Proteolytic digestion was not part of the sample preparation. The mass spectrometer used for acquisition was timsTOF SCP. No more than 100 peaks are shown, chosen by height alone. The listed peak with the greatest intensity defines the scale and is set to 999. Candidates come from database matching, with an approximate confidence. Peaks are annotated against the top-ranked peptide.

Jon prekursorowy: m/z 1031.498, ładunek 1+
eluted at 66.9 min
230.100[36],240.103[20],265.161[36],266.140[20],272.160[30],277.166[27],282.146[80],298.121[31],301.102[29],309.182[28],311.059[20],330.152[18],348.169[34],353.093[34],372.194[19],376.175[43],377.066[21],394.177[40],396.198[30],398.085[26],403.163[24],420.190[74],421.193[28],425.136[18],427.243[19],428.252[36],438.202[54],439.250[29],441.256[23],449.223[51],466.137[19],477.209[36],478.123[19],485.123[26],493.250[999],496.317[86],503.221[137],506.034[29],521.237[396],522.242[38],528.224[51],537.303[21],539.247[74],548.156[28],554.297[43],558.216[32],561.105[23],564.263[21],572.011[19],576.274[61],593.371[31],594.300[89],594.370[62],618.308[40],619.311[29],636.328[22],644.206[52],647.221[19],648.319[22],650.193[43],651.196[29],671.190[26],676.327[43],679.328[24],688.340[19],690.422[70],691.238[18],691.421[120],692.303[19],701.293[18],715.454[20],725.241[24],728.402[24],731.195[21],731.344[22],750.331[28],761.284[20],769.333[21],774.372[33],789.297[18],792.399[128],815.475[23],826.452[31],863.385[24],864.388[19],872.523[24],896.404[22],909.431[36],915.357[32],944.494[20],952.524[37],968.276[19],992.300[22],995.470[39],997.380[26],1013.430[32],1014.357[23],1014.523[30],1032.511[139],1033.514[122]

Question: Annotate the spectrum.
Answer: y4 at 493.250 | b5-H2O at 521.237 | y7 at 792.399 | y5 at 594.300 | b5 at 539.247 | b4-H2O at 420.190 | b4 at 438.202 | internal PMF at 376.175 | b5-H2O isotope at 522.242 | y2 at 265.161 | y3 at 396.198 | b4-H2O isotope at 421.193 | b7-NH3 at 750.331 | b8-H2O at 896.404 | b2 at 240.103 | internal TPM at 330.152

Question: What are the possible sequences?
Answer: (pyro)-QQPTTPMFV
Probability: 0.99
Also possible: none found